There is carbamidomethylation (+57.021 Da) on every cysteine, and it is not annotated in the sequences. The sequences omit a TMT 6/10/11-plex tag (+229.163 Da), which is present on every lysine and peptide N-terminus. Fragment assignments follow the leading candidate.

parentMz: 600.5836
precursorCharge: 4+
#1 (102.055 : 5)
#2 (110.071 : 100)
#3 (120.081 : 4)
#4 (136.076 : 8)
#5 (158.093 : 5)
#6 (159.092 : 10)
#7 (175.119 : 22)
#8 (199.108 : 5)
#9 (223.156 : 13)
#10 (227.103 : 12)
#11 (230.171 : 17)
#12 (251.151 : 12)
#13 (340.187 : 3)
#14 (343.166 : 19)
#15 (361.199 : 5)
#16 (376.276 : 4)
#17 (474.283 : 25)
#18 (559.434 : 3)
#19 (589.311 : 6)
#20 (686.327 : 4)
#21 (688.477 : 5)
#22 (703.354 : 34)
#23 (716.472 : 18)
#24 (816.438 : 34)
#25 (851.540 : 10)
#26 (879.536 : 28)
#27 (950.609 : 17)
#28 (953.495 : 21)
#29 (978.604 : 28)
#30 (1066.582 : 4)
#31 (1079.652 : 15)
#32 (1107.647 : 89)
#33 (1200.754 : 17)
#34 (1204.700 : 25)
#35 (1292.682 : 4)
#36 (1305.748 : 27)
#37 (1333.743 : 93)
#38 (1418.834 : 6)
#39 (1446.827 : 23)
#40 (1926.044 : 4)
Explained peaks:
  175.119 y1 +R
  361.199 y2 +W
  474.283 y3 +L
  589.311 y4 +D
  703.354 y5 +N
  816.438 y6 +I
  953.495 y7 +H
  1066.582 y8 +L
  1292.682 y10 +PE
  716.472 b2 +KE
  879.536 b3 +Y
  978.604 b4 +V
  1107.647 b5 +E
  1204.700 b6 +P
  1333.743 b7 +E
  1446.827 b8 +L
  1926.044 b12
  158.093 y1-17
  686.327 y5-17
  559.434 a1
  688.477 a2
  851.540 a3
  950.609 a4
  1079.652 a5
  1305.748 a7
  1418.834 a8
  199.108 internal-EP-28
  223.156 internal-LH-28
  227.103 internal-EP
  251.151 internal-LH
  340.187 internal-PEL
  102.055 Imm-E
  110.071 Imm-H
  136.076 Imm-Y
  159.092 Imm-W
  230.171 tag ion
Best candidate: KEYVEPELHINDLWR
Probability correct: 99%
Modified residues: only the fixed ones; Backbone bonds with an ion: 13 of 14; Protein: Transcription elongation factor SPT6 (SUPT6H, Q7KZ85); Protein positions: 381-395; Neutral mass: 2398.305 Da; Order not fixed by the main ion series: K1-E2

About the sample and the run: The analysed material came from Homo sapiens. The sample: strain: iPSC line with NKX2-1 GFP and SFTPC tdTomato reporters; material: iPSC-derived alveolar epithelial type 2 cells; genotype: doxycycline-inducible KRAS G12D in AAVS1; extract: whole proteome; tmt mix: doxycycline vs vehicle. The protease here was trypsin. Measured on Q Exactive HF-X. Peaks come from MaxQuant's processed lists, in which most multiply charged fragments are given as 1+.